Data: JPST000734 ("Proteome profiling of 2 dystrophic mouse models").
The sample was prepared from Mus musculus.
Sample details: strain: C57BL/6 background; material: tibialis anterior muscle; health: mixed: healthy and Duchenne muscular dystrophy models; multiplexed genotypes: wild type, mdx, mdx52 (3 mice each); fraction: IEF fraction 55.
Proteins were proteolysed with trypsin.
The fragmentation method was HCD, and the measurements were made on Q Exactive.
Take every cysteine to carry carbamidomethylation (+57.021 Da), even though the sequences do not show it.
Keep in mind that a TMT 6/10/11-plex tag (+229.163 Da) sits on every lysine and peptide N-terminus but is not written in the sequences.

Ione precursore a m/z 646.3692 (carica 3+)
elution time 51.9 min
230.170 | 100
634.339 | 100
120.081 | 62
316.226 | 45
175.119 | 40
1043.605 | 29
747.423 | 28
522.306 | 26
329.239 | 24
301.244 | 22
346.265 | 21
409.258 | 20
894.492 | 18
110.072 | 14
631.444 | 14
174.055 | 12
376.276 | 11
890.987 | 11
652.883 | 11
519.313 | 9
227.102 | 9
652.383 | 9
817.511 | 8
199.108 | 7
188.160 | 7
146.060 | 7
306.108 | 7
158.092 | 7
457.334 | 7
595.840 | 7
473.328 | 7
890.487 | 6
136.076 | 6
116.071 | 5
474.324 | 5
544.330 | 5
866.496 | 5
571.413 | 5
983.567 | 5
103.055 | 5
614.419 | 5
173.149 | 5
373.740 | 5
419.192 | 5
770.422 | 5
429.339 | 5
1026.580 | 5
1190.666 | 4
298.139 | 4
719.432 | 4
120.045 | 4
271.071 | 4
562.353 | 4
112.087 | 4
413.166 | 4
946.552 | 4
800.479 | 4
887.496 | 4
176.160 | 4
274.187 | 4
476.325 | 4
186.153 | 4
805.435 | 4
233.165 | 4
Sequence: VW[+3.9949]DLFPEADKVR (90%)
PTMs: oxidation to kynurenine on W2 | Formula: C84[13C]8H143N19[15N]2O24 | Precursor error: +1.7 ppm | Intensity explained: 80% | Backbone bonds with an ion: 11 of 11 | Source protein: Eukaryotic translation initiation factor 3 subunit C (Eif3c, Q8R1B4) | Position in protein: 763-774 | Protein's organism: Mus musculus | Order not fixed by the main ion series: none
Peak annotations: y1 +R at 175.119, y2 +V at 274.187, y3 +K at 631.444, y3++ at 316.226, y4++ +D at 373.740, y5 +A at 817.511, y5++ at 409.258, y6 +E at 946.552, y7 +P at 1043.605, y7++ at 522.306, y8 +F at 1190.666, y8++ at 595.840, y9++ +L at 652.383, b1 +V at 329.239, b2 +W[+3.9949] at 519.313, b3 +D at 634.339, b4 +L at 747.423, b5 +F at 894.492, y1-NH3 at 158.092, y3-NH3 at 614.419, y5-NH3 at 800.479, y7-NH3 at 1026.580, a1 at 301.244, a4 at 719.432, a5 at 866.496, internal PE-CO at 199.108, internal PE at 227.102, internal PEA at 298.139, internal W[+3.9949]D at 306.108, internal PEAD at 413.166, internal W[+3.9949]DL at 419.192, internal KV-CO at 429.339, internal KV at 457.334, internal ADK at 544.330, internal PEADK at 770.422, imm R-NH3 at 112.087, imm F at 120.081, tag ion at 230.170, y9++ 13C at 652.883